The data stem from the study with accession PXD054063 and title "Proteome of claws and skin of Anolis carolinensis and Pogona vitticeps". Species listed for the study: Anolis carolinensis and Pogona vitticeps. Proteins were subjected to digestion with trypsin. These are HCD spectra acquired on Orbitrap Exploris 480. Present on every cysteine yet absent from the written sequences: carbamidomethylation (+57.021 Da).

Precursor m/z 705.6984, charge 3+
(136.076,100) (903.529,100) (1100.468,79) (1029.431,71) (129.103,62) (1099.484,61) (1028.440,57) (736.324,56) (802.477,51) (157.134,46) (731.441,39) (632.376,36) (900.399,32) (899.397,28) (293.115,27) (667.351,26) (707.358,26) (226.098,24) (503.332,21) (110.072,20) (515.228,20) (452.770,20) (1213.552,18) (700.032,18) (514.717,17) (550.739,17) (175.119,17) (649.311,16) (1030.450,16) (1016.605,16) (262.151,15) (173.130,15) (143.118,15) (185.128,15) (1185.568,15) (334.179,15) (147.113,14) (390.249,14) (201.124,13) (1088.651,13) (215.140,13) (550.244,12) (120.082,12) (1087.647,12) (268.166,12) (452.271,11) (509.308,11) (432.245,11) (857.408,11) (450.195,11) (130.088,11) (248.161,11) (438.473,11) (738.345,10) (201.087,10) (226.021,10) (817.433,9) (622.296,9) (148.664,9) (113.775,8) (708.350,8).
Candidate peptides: {"RTEEGYYEAITAVELKSR": "99%"}
Modified residues: none
Chemical formula: C92H147N25O32
Protein match: Titin (TTN, A0ABM5EUM0)
Residues the ladder does not order: R1-Y6
Interpreted peaks:
immonium Y: 136.076
int AI-CO: 157.134
y1: 175.119
int AI: 185.128
int EA: 201.087
int IT: 215.140
y2: 262.151
int YE: 293.115
y3: 390.249
b7++: 450.195
y8++: 452.271
y4: 503.332
b8++: 514.717
b9++: 550.244
y5: 632.376
prec-NH3+++: 700.032
y6: 731.441
b6: 736.324
y7: 802.477
b7: 899.397
b7 M+1: 900.399
y8: 903.529
y9: 1016.605
b8: 1028.440
y10: 1087.647
y10 M+1: 1088.651
b9: 1099.484